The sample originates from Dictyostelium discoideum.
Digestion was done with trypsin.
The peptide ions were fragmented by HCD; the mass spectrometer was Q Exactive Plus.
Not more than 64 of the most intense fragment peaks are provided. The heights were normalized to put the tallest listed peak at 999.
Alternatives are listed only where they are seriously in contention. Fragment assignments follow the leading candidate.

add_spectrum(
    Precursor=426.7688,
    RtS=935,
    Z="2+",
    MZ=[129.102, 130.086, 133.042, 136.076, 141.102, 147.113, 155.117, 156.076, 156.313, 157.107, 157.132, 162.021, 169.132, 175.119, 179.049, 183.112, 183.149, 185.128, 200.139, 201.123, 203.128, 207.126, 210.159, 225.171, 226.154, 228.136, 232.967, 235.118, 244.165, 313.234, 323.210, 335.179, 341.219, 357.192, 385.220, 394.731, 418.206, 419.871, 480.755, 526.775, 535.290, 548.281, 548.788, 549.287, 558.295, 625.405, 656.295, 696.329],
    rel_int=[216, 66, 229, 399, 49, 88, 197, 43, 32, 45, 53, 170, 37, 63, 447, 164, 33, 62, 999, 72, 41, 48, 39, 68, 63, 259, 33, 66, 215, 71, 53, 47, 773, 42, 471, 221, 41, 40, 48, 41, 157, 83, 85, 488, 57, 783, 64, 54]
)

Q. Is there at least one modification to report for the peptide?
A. Negative.

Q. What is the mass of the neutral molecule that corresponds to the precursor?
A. Multiplying (m/z − 1.00728) by 2 gives a neutral mass of 851.523 Da.

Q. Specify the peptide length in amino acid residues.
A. Number of residues: 8.

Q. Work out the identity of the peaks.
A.
| m/z | ion |
|---|---|
| 147.113 | y1 +K |
| 244.165 | y2 +P |
| 341.219 | y3 +P |
| 625.405 | y6 +GVK |
| 228.136 | b2 +NI |
| 129.102 | y1-H2O |
| 130.086 | y1-NH3 |
| 226.154 | y2-H2O |
| 323.210 | y3-H2O |
| 200.139 | a2 |

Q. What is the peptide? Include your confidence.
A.
* NIGVKPPK (85%)

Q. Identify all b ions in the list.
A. b2.